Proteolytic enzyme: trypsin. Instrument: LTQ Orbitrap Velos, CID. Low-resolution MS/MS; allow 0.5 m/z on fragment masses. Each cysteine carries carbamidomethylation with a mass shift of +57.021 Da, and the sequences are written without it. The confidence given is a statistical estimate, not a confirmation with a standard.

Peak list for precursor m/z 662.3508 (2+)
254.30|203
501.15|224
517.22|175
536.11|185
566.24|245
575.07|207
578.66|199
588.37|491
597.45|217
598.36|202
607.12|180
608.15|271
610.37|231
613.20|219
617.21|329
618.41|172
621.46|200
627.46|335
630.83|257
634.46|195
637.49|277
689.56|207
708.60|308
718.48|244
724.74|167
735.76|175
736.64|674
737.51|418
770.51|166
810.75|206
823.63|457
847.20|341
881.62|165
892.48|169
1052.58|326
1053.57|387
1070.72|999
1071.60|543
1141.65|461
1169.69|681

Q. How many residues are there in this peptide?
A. The peptide has 12 residues.

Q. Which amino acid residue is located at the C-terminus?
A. Lysine (K).

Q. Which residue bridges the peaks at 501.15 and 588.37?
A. Measured gap 87.22 versus residue mass 87.03: a match to serine (S).

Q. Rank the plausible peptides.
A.
  SR[+10.0083]PQSAVSCSVK[+8.0142]	99%

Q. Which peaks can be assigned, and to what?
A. 254.30: b2+ or y2+, 501.15: y4+, 536.11: y10++ or b10++, 566.24: b5+, 588.37: y5+, 637.49: b6+, 718.48: b7-H2O+, 736.64: b7+, 737.51: b7+ isotope, 823.63: b8+, 1052.58: b10-H2O+, 1053.57: b10-NH3+ or y10-NH3+, 1070.72: y10+, 1071.60: y10+ isotope, 1169.69: b11+

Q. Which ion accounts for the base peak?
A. The ion at m/z 1070.72 is y10+, corresponding to the last 10 residues (PQSAVSCSVK), charge 1+.

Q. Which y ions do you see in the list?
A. y4, y5 and y10.

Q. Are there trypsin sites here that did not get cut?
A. Missed cleavages: none.

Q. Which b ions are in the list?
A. b5, b6, b7, b8 and b11.